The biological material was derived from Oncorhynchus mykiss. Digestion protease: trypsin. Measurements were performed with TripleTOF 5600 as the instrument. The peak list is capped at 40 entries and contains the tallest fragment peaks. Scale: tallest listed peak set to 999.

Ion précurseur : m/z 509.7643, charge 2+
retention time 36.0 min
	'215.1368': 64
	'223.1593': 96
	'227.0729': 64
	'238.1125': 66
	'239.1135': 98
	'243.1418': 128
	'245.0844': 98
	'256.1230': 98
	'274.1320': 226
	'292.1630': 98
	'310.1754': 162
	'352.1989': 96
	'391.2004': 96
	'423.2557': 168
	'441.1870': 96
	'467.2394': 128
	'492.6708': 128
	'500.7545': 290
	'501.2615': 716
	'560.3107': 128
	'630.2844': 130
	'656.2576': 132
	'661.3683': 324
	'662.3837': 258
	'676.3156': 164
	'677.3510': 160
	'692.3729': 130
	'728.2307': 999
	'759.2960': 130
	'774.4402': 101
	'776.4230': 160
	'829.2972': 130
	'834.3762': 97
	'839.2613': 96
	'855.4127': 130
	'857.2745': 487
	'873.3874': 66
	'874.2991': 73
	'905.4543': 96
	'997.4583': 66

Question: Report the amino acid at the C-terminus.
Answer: K (lysine).

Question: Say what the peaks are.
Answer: y2 +YK 310.18 | y3 +L 423.26 | y4 +H 560.31 | y5 +T 661.37 | y6 +I 774.44 | y2-18 292.16 | b4-18 441.19 | precursor-18^2 500.75

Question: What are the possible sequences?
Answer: EDITHLYK [0.99]

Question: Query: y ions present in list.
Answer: y2, y3, y4, y5 and y6.

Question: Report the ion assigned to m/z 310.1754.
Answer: The signal at m/z 310.1754 corresponds to y2, namely the last 2 residues (YK), charge 1+.

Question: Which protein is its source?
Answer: protein-glutamine gamma-glutamyltransferase (LOC110528485, A0A8C7UTF8), residues 2244 to 2251; it is shared, with other genes numbering 3.